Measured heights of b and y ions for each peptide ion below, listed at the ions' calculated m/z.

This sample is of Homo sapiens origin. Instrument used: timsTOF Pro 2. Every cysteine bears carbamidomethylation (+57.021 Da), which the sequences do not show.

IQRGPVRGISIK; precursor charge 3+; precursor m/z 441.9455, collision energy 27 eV
-----
242.150(460) b2
398.251(297) b3
404.251(492) b7++
432.762(999) b8++
489.304(359) b9++
532.820(617) b10++
541.843(133) y10++
552.325(367) b5
589.362(593) b11++
605.873(297) y11++
651.394(203) b6
864.516(164) b8
926.578(78) y9
1064.632(351) b10
-----

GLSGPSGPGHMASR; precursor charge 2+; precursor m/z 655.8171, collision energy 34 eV
-----
333.188(999) y3
464.229(203) y4
499.251(169) b6
601.287(525) y5
653.325(203) b8
755.362(254) y7
812.383(169) y8
847.406(863) b10
996.468(186) y10
1049.483(796) b12
1053.489(542) y11
1140.521(694) y12
-----

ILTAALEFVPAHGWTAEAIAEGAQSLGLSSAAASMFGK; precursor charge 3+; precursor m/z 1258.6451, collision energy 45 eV
-----
351.203(289) y3
470.297(133) b5
482.243(322) y4
563.782(444) y12++
569.275(444) y5
640.312(333) y6
711.349(289) y7
712.424(133) b7
782.387(733) y8
791.898(444) y17++
839.951(577) b16++
859.492(133) b8
869.419(488) y9
904.473(877) b17++
939.991(999) b18++
956.451(477) y10
958.561(111) b9
996.533(111) b19++
1032.052(611) b20++
1069.535(278) y11
1096.573(300) b21++
1125.084(133) b22++
1126.556(644) y12
1224.632(511) b24++
1227.602(255) y25++
1268.148(133) b25++
1324.690(566) b26++
1326.672(255) y14
1353.200(389) b27++
1409.742(366) b28++
1454.731(122) y15
1506.810(111) b14
1532.293(422) b31++
1582.789(111) y17
1646.846(522) b34++
-----

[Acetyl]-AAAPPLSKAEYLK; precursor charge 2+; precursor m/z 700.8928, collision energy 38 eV
-----
185.092(722) b2
423.260(630) y3
552.303(369) y4
838.467(999) y7
951.551(983) y8
978.525(707) b10
1048.604(522) y9
1141.589(538) b11
1145.656(983) y10
1287.731(522) y12
-----

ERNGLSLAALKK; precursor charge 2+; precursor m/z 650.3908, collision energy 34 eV
-----
275.208(367) y2
388.292(601) y3
459.329(112) y4
530.366(306) y5
570.299(489) b5
643.450(235) y6
657.331(479) b6
730.482(112) y7
770.416(449) b7
841.453(510) b8
912.490(520) b9
1014.631(235) y10
1025.574(999) b10
1153.669(296) b11
-----

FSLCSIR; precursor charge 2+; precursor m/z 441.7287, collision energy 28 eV
-----
288.203(53) y2
375.235(275) y3
535.266(999) y4
648.350(574) y5
735.382(724) y6
-----

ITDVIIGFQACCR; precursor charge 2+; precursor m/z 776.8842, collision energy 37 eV
-----
215.139(175) b2
330.166(111) b3
335.150(119) y2
429.234(999) b4
495.180(139) y3
542.318(732) b5
566.217(159) y4
655.403(239) b6
694.276(159) y5
712.424(239) b7
841.344(179) y6
859.492(111) b8
898.366(410) y7
1011.450(589) y8
1124.534(203) y9
1223.602(84) y10
1338.629(92) y11
-----